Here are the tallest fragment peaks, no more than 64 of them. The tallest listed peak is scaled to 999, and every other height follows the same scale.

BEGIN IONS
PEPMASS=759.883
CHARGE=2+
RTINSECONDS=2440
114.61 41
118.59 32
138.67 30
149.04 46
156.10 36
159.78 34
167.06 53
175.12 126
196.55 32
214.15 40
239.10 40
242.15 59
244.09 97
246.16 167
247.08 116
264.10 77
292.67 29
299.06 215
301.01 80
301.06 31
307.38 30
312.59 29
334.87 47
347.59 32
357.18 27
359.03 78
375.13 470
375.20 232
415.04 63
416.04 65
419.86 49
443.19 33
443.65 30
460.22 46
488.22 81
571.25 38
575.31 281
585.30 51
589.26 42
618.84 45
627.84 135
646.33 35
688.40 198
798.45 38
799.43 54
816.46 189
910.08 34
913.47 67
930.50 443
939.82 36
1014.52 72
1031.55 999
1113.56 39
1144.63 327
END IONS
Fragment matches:
- 175.12: y(1)+
- 246.16: y(2)+
- 375.20: y(3)+
- 575.31: y(4)+
- 688.40: y(5)+
- 816.46: y(6)+
- 930.50: y(7)+
- 1031.55: y(8)+
- 1144.63: y(9)+
- 247.08: b(2)+
- 375.13: b(3)+
- 488.22: b(4)+
- 589.26: b(5)+
- 798.45: y(6)-H2O+
- 799.43: y(6)-NH3+
- 913.47: y(7)-NH3+
- 1014.52: y(8)-NH3+
- 627.84: y(10)-H2O++
- 571.25: b(5)-H2O+
- 460.22: a(4)+
- 214.15: internal QL-CO
- 242.15: internal QL
- 244.09: internal DQ
Best candidate: MDQLTNQLK[+72.0211]EAR - 90%
Modified residues: lactylation on K9; Theoretical neutral mass: 1517.7508 Da; Intensity explained: 74%; Bond coverage: 10 of 11

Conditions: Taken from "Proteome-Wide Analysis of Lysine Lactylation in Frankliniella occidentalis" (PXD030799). This sample is of Frankliniella sp. BIOUG14947-G11 origin. Recorded for this sample: material: whole insect; extract: anti-lactyllysine immunoaffinity enrichment. Protease for the digest: trypsin. Acquired on Q Exactive HF with HCD.